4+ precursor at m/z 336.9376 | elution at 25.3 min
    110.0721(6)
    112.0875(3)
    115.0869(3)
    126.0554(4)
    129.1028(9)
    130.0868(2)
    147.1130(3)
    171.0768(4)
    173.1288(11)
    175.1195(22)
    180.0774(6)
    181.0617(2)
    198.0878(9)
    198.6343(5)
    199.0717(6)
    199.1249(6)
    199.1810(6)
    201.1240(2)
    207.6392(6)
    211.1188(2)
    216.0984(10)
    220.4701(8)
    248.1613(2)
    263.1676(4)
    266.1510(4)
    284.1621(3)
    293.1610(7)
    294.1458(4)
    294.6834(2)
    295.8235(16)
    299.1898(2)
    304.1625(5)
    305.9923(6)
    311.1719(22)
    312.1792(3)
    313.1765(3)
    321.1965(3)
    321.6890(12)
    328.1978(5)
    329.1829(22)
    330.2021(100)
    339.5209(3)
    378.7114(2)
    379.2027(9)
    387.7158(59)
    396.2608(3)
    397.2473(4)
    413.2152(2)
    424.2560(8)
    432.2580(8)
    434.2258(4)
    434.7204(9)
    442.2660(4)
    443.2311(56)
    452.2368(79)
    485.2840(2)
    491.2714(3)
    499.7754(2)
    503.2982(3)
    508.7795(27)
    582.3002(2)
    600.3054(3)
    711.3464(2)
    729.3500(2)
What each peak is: 112.0875 (immonium R-NH3), 173.1288 (int. SL-CO), 175.1195 (y1), 198.0878 (b2-H2O), 199.0717 (b2-NH3), 201.1240 (int. SL), 216.0984 (b2), 220.4701 (y5+++), 294.6834 (y4++), 304.1625 (y2), 311.1719 (b3-H2O), 321.1965 (y5-H2O++), 321.6890 (y5-NH3++), 329.1829 (b3), 330.2021 (y5++), 339.5209 (y8+++), 378.7114 (y6-H2O++), 379.2027 (y6-NH3++), 387.7158 (y6++), 424.2560 (b4-H2O), 432.2580 (y3), 442.2660 (b4), 443.2311 (y7-H2O++), 452.2368 (y7++), 485.2840 (int. ARKE), 499.7754 (y8-H2O++), 508.7795 (y8++)
Interpretation: QSLIEDARKER
Confidence: 0.99
Share of listed intensity explained: 76%
Cleavages seen: 9 of 10
Order taken from the database: Q1-S2

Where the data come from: The biological source of the sample is Homo sapiens. For digestion, trypsin was used. Precursor fragmentation: HCD.